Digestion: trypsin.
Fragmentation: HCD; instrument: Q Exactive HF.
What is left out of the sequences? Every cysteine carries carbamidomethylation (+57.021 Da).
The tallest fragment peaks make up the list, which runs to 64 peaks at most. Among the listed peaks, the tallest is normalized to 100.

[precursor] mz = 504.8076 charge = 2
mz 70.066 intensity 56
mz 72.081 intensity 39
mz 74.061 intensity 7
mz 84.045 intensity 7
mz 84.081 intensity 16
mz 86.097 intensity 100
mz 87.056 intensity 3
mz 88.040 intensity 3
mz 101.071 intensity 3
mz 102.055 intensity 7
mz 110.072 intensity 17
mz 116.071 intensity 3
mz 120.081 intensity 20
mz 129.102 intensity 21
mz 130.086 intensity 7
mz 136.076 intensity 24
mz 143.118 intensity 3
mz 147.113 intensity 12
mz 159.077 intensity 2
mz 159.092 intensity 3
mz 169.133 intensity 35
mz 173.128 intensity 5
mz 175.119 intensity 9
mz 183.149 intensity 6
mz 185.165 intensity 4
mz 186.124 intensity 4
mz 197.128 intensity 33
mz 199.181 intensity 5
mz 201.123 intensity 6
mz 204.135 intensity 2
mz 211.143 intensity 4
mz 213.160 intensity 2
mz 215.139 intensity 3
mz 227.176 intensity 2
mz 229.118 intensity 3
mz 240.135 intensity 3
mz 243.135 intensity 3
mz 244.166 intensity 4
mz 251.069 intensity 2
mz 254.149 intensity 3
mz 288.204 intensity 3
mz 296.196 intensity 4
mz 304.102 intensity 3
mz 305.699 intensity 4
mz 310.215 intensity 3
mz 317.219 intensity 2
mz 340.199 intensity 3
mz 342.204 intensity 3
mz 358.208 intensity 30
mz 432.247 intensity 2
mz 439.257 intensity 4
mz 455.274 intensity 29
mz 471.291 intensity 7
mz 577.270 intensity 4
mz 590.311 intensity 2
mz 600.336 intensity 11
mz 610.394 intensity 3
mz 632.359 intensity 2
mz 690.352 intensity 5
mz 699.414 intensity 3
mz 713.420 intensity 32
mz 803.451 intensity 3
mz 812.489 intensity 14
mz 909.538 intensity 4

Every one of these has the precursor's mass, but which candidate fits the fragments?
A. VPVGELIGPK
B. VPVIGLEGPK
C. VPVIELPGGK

Option C: VPVIELPGGK.

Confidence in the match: secure, 99%
Ions assigned: 86.10: L/I immonium, 70.07: P immonium, 72.08: V immonium, 169.13: a2, 197.13: b2, 713.42: y7, 358.21: y4, 455.27: y9^2+, 129.10: y1-H2O, 84.08: K-NH3 immonium, 812.49: y8, 147.11: y1, 600.34: y6, 102.06: E immonium, 471.29: y5, 84.05: E-H2O immonium, 130.09: y1-NH3, 183.15: internal LP-CO, 185.17: internal VI-CO, 211.14: internal LP, 909.54: y9, 186.12: y2-H2O, 439.26: internal PVIE, 296.20: b3, 310.22: internal PVI, 342.20: internal VIE, 215.14: internal IE-CO, 243.14: internal IE, 340.20: y4-H2O, 204.14: y2, 213.16: internal VI